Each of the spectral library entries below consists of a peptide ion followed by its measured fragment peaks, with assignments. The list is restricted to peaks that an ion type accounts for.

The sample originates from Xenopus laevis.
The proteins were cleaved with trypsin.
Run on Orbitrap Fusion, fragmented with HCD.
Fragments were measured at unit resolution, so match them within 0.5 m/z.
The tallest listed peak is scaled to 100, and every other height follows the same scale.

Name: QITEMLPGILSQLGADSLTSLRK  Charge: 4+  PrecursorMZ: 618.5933
* 581.0 ... 89 (y(11)(2+))
* 586.1 ... 73 (y(17)(3+) or b(5)-NH3)
* 603.3 ... 97 (b(5))
* 604.2 ... 100 (y(5))
* 688.4 ... 86 (y(13)(2+))
* 717.5 ... 39 (y(6))
* 735.8 ... 37 (y(14)-H2O(2+))
* 745.0 ... 47 (y(14)(2+))
* 801.9 ... 32 (y(15)(2+))
* 804.3 ... 65 (y(7))
* 870.3 ... 35 (b(8))
* 919.4 ... 33 (y(8))
* 983.4 ... 33 (b(9))
* 1019.3 ... 17 (b(20)-H2O(2+))
* 1047.4 ... 93 (y(10))
* 1048.3 ... 46 (y(10) M+1)
* 1160.6 ... 37 (y(11))
P(correct): 0.99